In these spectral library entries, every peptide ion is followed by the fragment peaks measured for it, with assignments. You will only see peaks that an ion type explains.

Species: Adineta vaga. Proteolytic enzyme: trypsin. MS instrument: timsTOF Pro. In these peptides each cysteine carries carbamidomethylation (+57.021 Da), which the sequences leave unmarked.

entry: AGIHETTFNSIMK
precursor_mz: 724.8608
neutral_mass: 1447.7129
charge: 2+
MZ: [379.2101, 486.2343, 508.2525, 604.2927, 609.2971, 660.8360, 692.3325, 716.3605, 716.8653, 739.3922, 839.4047, 840.4227, 941.4788, 1058.4948, 1070.5146]
h: [17, 20, 33, 100, 34, 17, 20, 18, 24, 19, 18, 20, 58, 37, 53]
ann: ["b4", "b9^2+", "b5", "y10^2+", "b6", "y11^2+", "b7-H2O", "p-NH3^2+", "p-NH3^2+ isotope", "y6", "b8-H2O", "y7", "y8", "b10", "y9"]
Confidence in the match: very strong

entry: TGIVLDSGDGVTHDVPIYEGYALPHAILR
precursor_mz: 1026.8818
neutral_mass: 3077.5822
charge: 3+
MZ: [272.1588, 371.2311, 456.3197, 472.3254, 484.3170, 503.2490, 555.8269, 560.2725, 599.3398, 609.3839, 684.3286, 686.3737, 701.8801, 706.4361, 733.8598, 806.9452, 807.4500, 819.5215, 838.9351, 858.4227, 890.5569, 974.1820, 1013.4979, 1014.5063, 1020.8652, 1053.6185, 1054.6246, 1095.0286, 1110.6437, 1130.5447, 1187.0791, 1197.1217, 1239.6832, 1240.6344, 1298.1385, 1354.6913, 1404.2258, 1404.7218, 1466.6996, 1467.7086]
h: [9, 14, 7, 6, 9, 4, 4, 6, 15, 4, 4, 7, 5, 100, 9, 18, 21, 26, 7, 7, 21, 5, 9, 10, 7, 6, 6, 6, 17, 9, 4, 9, 10, 11, 21, 16, 5, 11, 5, 5]
ann: ["b3", "b4", "a5", "y4", "b5", "internal-PIYE", "y10^2+", "internal-PIYEG", "b6", "y5", "b14^2+", "b7", "y12^2+", "y6", "b15^2+", "y14^2+", "y14^2+ isotope", "y7", "b17^2+", "b9", "y8", "y27^3+", "b20^2+", "b11", "p-H2O^3+", "y9", "y9 isotope", "b21^2+", "y10", "b22^2+", "b23^2+", "y22^2+", "y11", "y23^2+", "y24^2+", "y25^2+", "y26^2+", "y26^2+ isotope", "b15", "b15 isotope"]
Confidence in the match: strong

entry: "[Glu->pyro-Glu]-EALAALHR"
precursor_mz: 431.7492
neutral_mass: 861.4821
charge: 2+
MZ: [295.1541, 296.1616, 312.1778, 322.1899, 339.2005, 367.1978, 393.2274, 408.2382, 423.2302, 425.2625, 438.2339, 479.2754, 496.2998, 550.3093, 567.3355, 680.4191, 751.4631]
h: [7, 20, 28, 4, 6, 13, 2, 9, 2, 50, 6, 8, 100, 12, 100, 31, 3]
ann: ["y2-NH3", "b3", "y2", "internal-ALH", "a4", "b4", "internal-AALH", "y3-NH3", "p-NH3^2+", "y3", "b5", "y4-NH3", "y4", "y5-NH3", "y5", "y6", "y7"]
Confidence in the match: strong

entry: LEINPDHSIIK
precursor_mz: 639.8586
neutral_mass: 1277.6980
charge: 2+
MZ: [215.1391, 243.1331, 260.1957, 356.2211, 405.2305, 437.1758, 445.2042, 451.2669, 518.7921, 550.2624, 574.3096, 579.3628, 583.3138, 597.3708, 631.3453, 663.3464, 791.3982, 809.4516, 819.4028, 888.4086, 923.4911, 1019.5143, 1036.5751, 1037.5787]
h: [12, 24, 5, 4, 10, 8, 4, 4, 12, 22, 7, 4, 5, 29, 11, 15, 5, 100, 4, 4, 54, 15, 24, 28]
ann: ["a2", "b2", "y2", "b3", "y7^2+", "internal-PDHS", "b8-NH3^2+", "internal-HSII", "y9^2+", "internal-PDHSI", "y10-H2O^2+", "y5-H2O", "y10^2+", "y5", "p-NH3^2+", "internal-PDHSII", "a7", "y7", "b7", "b8-H2O", "y8", "b9", "y9", "y9 isotope"]
Confidence in the match: very strong